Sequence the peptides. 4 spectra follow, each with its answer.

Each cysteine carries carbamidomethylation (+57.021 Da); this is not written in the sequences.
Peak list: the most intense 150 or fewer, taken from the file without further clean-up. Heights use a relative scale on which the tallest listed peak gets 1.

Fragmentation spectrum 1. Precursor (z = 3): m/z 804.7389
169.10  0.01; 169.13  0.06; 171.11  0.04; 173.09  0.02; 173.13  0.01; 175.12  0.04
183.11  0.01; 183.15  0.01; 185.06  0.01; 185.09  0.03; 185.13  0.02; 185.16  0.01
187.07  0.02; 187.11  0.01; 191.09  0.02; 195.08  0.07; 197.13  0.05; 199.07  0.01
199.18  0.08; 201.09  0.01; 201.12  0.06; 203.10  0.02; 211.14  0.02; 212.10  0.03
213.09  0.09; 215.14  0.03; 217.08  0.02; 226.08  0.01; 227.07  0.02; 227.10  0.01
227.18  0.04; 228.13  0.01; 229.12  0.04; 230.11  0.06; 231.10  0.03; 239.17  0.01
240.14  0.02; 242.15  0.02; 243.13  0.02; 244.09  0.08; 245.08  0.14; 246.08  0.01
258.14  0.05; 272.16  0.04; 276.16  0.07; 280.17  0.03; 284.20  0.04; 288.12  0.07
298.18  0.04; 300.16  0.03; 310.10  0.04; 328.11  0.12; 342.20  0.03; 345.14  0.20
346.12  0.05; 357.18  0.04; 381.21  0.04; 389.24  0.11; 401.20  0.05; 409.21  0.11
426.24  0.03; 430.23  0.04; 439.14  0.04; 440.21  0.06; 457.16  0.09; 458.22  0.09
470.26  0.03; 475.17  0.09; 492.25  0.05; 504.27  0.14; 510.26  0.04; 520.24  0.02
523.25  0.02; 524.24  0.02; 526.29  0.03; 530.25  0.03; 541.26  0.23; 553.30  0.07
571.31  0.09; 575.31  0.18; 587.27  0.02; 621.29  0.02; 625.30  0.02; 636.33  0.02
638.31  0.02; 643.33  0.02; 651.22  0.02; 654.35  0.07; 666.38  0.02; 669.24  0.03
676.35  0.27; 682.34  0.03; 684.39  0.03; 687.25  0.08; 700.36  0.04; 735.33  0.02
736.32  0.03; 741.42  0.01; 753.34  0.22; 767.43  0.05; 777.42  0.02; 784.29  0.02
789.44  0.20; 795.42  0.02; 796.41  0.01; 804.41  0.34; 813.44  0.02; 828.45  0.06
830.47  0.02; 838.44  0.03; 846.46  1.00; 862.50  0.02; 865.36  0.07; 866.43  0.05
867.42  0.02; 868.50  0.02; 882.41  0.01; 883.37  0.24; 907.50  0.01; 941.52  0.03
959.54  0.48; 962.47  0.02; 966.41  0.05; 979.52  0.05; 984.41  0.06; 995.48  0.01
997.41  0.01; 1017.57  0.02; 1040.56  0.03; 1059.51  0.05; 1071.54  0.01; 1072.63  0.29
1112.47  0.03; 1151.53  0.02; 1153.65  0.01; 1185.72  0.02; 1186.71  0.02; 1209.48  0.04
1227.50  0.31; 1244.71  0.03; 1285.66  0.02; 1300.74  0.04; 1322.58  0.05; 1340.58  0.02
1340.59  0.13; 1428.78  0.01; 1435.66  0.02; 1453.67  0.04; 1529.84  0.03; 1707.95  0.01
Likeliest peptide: ETDEPDPVTQDILIGLTADLEK [99%]
PTMs: none
Chemical formula: C104H170N24O41
Taxon: Streptomyces rimosus
Order not shown by the fragments: E1-T2, P5-D6, P7-V8, E21-K22
Matched peaks: 169.13 is int. PV-28 | 171.11 is int. IG | 173.09 is int. TA | 173.13 is int. VT-28 | 183.11 is int. VT-18 | 187.07 is int. AD | 197.13 is int. PV | 199.07 is int. TD-18 | 199.18 is int. IL-28 | 201.12 is int. VT | 203.10 is a_2 | 212.10 is int. TQ-18 | 213.09 is b_2-18 | 215.14 is int. LT | 217.08 is int. TD | 227.07 is int. DE-18 | 227.10 is int. EP | 227.18 is int. IL | 229.12 is int. DI | 230.11 is int. TQ | 231.10 is b_2 | 243.13 is int. LE | 244.09 is int. QD | 245.08 is int. DE | 246.08 is int. DE 13C | 258.14 is y_2-18 | 272.16 is int. GLT | 276.16 is y_2 | 280.17 is int. PVT-18 | 284.20 is int. LIG | 288.12 is int. TAD | 298.18 is int. PVT | 300.16 is int. ADL | 328.11 is b_3-18 | 345.14 is int. TQD | 346.12 is b_3 | 357.18 is int. QDI | 389.24 is y_3 | 401.20 is int. LTAD | 409.21 is int. PDPV | 426.24 is int. PVTQ | 457.16 is b_4-18 | 458.22 is int. TQDI | 470.26 is int. QDIL | 475.17 is b_4 | 504.27 is y_4 | 510.26 is int. PDPVT | 541.26 is int. PVTQD | 575.31 is y_5 | 638.31 is int. PDPVTQ | 654.35 is int. PVTQDI | 669.24 is b_6-18 | 676.35 is y_6 | 687.25 is b_6 | 789.44 is y_7 | 828.45 is y_8-18 | 846.46 is y_8 | 865.36 is b_8-18 | 883.37 is b_8 | 941.52 is y_9-18 | 959.54 is y_9 | 966.41 is b_9-18 | 984.41 is b_9 | 1072.63 is y_10 | 1112.47 is b_10 | 1227.50 is b_11 | 1300.74 is y_12 | 1322.58 is b_12-18 | 1340.59 is b_12 | 1435.66 is b_13-18 | 1453.67 is b_13 | 1529.84 is y_14 | 1707.95 is y_16-18

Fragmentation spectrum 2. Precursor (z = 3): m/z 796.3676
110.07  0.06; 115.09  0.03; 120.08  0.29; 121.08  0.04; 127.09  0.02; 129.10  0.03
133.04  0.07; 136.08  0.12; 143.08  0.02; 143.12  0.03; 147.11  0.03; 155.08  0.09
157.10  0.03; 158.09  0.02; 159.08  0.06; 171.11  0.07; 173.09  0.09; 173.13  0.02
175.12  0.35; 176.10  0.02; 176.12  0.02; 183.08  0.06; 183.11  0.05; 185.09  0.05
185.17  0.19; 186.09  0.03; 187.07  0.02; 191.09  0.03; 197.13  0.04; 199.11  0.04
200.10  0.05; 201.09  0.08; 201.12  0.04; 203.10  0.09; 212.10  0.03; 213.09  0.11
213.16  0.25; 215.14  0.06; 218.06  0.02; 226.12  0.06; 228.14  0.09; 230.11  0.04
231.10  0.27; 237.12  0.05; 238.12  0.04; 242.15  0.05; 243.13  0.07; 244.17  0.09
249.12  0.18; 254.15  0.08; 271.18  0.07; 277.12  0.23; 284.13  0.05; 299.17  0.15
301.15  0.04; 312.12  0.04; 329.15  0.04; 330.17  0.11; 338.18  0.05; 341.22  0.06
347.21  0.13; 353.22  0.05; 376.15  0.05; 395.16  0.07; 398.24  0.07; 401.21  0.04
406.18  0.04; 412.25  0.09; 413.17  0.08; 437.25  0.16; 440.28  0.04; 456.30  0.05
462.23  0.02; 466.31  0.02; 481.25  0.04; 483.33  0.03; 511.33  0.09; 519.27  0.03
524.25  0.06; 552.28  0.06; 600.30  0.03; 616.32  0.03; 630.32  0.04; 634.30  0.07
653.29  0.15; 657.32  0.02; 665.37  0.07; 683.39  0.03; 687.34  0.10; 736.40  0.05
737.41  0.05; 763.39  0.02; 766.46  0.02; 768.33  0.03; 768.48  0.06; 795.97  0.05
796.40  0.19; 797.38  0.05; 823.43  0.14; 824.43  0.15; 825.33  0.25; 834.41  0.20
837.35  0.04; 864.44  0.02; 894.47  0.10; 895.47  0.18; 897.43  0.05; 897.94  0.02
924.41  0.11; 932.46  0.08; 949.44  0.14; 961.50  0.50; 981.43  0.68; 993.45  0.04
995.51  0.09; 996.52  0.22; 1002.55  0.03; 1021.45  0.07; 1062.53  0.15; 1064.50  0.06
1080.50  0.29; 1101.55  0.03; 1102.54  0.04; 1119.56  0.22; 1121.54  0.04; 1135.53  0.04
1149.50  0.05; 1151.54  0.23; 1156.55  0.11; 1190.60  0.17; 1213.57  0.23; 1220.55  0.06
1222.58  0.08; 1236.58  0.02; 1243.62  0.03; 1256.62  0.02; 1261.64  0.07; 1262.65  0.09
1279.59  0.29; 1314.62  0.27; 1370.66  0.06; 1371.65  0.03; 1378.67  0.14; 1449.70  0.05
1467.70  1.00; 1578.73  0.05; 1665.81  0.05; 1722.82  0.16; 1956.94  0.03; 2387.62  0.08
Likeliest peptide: EAETYAGPTPGGGHLDFGPADATR [99%]
PTMs: none
Chemical formula: C103H151N29O37
Taxon: Streptomyces rimosus
Order not shown by the fragments: E1-A2, E3-T4, P8-T9, P19-A20, A22-T23
Matched peaks: 110.07 is imm(H) | 120.08 is imm(F) | 121.08 is imm(F) 13C | 136.08 is imm(Y) | 158.09 is y_1-17 | 173.09 is a_2 | 175.12 is y_1 | 176.12 is y_1 13C | 183.08 is b_2-18 | 201.09 is b_2 | 212.10 is int. PGG | 226.12 is int. AGP | 284.13 is int. PAD | 312.12 is b_3-18 | 347.21 is y_3 | 406.18 is int. PGGGH | 413.17 is b_4-18 | 462.23 is y_4 | 519.27 is int. PGGGHL | 600.30 is y_11^2+ | 630.32 is y_6 | 657.32 is y_13^2+ | 687.34 is y_7 | 834.41 is y_8 | 897.43 is y_19^2+ | 949.44 is y_9 | 1062.53 is y_10 | 1370.66 is y_14 | 1371.65 is y_14 13C | 1449.70 is y_15-18 | 1467.70 is y_15 | 1665.81 is y_17 | 1722.82 is y_18 | 1956.94 is y_20

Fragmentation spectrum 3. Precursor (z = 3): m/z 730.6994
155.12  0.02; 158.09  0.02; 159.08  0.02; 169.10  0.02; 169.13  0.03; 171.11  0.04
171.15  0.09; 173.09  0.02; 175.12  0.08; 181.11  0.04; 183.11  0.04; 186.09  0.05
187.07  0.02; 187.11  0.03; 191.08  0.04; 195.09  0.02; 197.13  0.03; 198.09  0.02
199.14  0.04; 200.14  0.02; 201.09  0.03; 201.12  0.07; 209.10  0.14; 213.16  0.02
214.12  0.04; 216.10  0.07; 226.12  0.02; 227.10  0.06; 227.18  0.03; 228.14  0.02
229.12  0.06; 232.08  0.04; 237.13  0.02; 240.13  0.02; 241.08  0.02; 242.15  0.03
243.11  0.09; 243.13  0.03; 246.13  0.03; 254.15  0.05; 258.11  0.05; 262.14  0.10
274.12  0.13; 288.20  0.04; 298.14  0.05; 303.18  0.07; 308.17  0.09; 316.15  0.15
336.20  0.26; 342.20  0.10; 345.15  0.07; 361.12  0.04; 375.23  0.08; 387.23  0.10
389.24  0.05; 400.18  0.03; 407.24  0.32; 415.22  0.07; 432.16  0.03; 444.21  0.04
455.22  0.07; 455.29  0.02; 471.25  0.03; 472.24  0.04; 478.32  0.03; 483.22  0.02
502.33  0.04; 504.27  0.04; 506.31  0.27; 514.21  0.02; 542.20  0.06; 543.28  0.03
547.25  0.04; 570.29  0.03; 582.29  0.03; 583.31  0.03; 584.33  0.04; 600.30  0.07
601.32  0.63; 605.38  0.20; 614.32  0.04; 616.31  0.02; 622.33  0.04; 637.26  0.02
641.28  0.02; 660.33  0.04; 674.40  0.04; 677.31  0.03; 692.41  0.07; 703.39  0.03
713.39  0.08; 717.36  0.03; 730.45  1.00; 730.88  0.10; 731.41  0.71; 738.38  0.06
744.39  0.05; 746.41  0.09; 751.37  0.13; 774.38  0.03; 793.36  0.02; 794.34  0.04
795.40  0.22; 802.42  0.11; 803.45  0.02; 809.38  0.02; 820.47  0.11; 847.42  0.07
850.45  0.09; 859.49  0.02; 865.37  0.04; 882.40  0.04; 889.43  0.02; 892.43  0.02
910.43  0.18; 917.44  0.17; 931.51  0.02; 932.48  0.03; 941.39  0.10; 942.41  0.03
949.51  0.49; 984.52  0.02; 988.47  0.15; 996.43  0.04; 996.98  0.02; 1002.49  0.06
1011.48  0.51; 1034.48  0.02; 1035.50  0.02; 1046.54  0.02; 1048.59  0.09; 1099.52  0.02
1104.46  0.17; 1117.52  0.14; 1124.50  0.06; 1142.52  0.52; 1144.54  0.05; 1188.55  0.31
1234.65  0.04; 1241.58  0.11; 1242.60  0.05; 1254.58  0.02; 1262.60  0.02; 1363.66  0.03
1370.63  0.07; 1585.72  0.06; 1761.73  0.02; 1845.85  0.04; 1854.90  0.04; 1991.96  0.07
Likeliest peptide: VVHAVVSQEVMTDGHPEIDK [99%]
PTMs: none
Chemical formula: C94H152N26O32S
Taxon: Streptomyces rimosus
Order not shown by the fragments: D19-K20
Matched peaks: 169.10 is int. VS-18 | 171.11 is int. AV | 171.15 is a_2 | 181.11 is int. HA-28 | 187.11 is int. VS | 195.09 is int. GH | 198.09 is int. SQ-18 | 199.14 is b_2 | 201.12 is int. EV-28 | 209.10 is int. HA | 216.10 is int. SQ | 227.10 is int. PE | 229.12 is int. EV | 237.13 is int. VH | 243.13 is int. EI | 258.11 is int. QE | 262.14 is y_2 | 308.17 is int. VHA | 336.20 is b_3 | 375.23 is y_3 | 407.24 is b_4 | 444.21 is int. VSQE | 455.22 is int. PEID | 478.32 is a_5 | 504.27 is y_4 | 506.31 is b_5 | 583.31 is y_5-18 | 601.32 is y_5 | 605.38 is b_6 | 674.40 is b_7-18 | 677.31 is y_12-17^2+ | 692.41 is b_7 | 738.38 is y_6 | 793.36 is y_14^2+ | 795.40 is y_7 | 803.45 is b_8-17 | 820.47 is b_8 | 892.43 is y_16^2+ | 910.43 is y_8 | 931.51 is b_9-18 | 932.48 is b_9-17 | 949.51 is b_9 | 1011.48 is y_9 | 1048.59 is b_10 | 1124.50 is y_10-18 | 1142.52 is y_10 | 1241.58 is y_11 | 1370.63 is y_12 | 1585.72 is y_14 | 1854.90 is y_17 | 1991.96 is y_18

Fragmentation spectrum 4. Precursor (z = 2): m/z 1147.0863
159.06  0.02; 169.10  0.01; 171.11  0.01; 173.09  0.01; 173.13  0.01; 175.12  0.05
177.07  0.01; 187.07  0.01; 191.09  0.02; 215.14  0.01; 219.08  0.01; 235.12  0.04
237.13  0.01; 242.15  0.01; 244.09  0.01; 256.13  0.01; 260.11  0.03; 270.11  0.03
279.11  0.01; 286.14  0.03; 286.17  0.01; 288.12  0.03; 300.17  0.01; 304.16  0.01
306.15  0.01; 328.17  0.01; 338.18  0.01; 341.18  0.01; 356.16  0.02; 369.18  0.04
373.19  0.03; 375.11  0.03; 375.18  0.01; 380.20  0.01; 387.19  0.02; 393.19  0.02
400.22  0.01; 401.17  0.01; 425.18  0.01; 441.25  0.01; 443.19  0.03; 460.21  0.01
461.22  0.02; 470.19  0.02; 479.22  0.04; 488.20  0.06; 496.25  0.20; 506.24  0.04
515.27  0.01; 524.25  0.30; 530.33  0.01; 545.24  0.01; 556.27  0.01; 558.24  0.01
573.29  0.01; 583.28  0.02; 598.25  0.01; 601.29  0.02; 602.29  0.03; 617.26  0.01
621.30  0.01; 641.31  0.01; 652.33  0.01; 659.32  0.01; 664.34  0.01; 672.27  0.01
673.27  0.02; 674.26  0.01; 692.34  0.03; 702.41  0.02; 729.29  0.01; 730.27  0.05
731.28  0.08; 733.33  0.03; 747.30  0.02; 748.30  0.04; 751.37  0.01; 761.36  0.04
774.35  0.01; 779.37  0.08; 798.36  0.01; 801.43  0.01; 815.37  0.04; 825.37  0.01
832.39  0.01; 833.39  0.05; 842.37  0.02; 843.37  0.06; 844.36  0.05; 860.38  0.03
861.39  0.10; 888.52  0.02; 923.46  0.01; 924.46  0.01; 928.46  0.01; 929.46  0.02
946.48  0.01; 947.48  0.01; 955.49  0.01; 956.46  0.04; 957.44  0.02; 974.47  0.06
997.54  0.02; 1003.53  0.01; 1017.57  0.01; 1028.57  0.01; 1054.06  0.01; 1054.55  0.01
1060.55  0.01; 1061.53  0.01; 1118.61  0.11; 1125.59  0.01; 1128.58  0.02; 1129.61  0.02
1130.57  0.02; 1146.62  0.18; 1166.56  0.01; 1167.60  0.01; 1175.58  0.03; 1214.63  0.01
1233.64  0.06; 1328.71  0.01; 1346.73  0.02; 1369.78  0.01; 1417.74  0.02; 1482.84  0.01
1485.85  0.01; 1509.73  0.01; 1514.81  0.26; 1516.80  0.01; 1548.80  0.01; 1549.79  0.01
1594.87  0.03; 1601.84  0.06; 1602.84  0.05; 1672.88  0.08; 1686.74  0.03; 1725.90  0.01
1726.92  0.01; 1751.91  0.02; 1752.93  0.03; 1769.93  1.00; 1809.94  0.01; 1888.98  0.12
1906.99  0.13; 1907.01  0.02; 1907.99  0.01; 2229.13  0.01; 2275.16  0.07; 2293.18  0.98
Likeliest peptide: GETVHPASPAIDTESVTALLER [99%]
PTMs: none
Chemical formula: C98H161N27O36
Taxon: Streptomyces rimosus
Order not shown by the fragments: G1-E2, S15-V16, T17-A18
Matched peaks: 175.12 is y_1 | 187.07 is b_2 | 235.12 is int. HP | 237.13 is int. VH | 270.11 is b_3-18 | 288.12 is b_3 | 304.16 is y_2 | 338.18 is int. TVH | 369.18 is b_4-18 | 387.19 is b_4 | 400.22 is y_3-17 | 496.25 is a_5 | 506.24 is b_5-18 | 524.25 is b_5 | 530.33 is y_4 | 621.30 is b_6 | 664.34 is a_7 | 692.34 is b_7 | 702.41 is y_6 | 761.36 is b_8-18 | 779.37 is b_8 | 801.43 is y_15^2+ | 888.52 is y_8 | 929.46 is b_10-18 | 947.48 is b_10 | 1003.53 is y_19^2+ | 1017.57 is y_9 | 1054.06 is y_20^2+ | 1060.55 is b_11 | 1118.61 is y_10 | 1175.58 is b_12 | 1233.64 is y_11 | 1328.71 is y_12-18 | 1346.73 is y_12 | 1417.74 is y_13 | 1514.81 is y_14 | 1601.84 is y_15 | 1602.84 is y_15 13C | 1672.88 is y_16 | 1751.91 is y_17-18 | 1752.93 is y_17-17 | 1769.93 is y_17 | 1888.98 is y_18-18 | 1906.99 is y_18 | 1907.99 is y_18 13C | 2293.18 is p

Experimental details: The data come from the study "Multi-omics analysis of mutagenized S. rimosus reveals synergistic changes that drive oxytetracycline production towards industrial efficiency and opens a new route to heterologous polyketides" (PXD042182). Organism(s): Streptomyces rimosus subsp. rimosus. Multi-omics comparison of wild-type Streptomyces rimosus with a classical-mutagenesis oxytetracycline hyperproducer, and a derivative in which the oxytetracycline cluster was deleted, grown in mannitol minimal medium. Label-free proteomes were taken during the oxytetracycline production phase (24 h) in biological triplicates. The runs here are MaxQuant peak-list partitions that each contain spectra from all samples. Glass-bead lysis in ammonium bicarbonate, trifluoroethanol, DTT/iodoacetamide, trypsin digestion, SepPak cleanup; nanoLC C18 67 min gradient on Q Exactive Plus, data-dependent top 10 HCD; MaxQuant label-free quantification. The digest was prepared with trypsin. Note that fragments of known charge are reported as if singly charged.